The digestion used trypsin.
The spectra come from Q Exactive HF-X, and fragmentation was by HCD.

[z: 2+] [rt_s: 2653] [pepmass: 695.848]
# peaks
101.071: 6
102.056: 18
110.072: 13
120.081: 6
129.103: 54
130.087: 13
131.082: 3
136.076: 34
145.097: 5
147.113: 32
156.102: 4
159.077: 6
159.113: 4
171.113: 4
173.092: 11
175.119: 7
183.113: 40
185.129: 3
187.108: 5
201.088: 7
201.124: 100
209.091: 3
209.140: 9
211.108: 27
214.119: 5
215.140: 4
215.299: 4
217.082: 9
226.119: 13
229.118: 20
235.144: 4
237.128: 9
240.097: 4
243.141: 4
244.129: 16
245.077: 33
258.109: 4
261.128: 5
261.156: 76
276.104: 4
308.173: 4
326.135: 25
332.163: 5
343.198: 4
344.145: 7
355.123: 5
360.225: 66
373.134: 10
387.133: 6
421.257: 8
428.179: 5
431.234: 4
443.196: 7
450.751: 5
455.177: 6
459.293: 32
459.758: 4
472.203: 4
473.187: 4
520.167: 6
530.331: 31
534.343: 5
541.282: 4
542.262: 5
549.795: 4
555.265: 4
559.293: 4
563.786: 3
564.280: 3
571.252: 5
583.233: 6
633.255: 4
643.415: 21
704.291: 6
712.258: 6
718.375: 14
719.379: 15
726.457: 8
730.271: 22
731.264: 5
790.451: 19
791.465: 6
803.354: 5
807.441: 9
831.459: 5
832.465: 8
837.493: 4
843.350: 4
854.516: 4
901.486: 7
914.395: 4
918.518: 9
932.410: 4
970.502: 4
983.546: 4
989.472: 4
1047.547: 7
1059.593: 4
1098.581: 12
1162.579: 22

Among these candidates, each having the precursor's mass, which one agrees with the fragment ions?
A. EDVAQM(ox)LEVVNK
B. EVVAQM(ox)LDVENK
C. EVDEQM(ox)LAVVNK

The answer is C.

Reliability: confident, 99%
Peak labels: imm. Q at 101.071 | a1 at 102.056 | y1-H2O at 129.103 | y1-NH3 at 130.087 | y1 at 147.113 | int. AV at 171.113 | int. LA at 185.129 | a2 at 201.124 | b2-H2O at 211.108 | int. VN at 214.119 | int. DE-CO at 217.082 | b2 at 229.118 | int. EQ-H2O at 240.097 | y2-NH3 at 244.129 | int. DE at 245.077 | int. EQ at 258.109 | int. M(ox)L at 261.128 | y2 at 261.156 | int. QM(ox) at 276.104 | b3-H2O at 326.135 | int. M(ox)LA at 332.163 | y3-NH3 at 343.198 | b3 at 344.145 | int. DEQ-H2O at 355.123 | y3 at 360.225 | int. DEQ at 373.134 | int. M(ox)LAV at 431.234 | b4-H2O at 455.177 | y4 at 459.293 | y8 2+ at 459.758 | int. VDEQ at 472.203 | b4 at 473.187 | y5 at 530.331 | b5-H2O at 583.233 | y6 at 643.415 | b6-H2O at 730.271 | y7 at 790.451 | b7-H2O at 843.350 | y8-CH4SO at 854.516 | y8-NH3 at 901.486 | b8-H2O at 914.395 | b8 at 932.410 | y9 at 1047.547 | y10-CH4SO at 1098.581 | y10 at 1162.579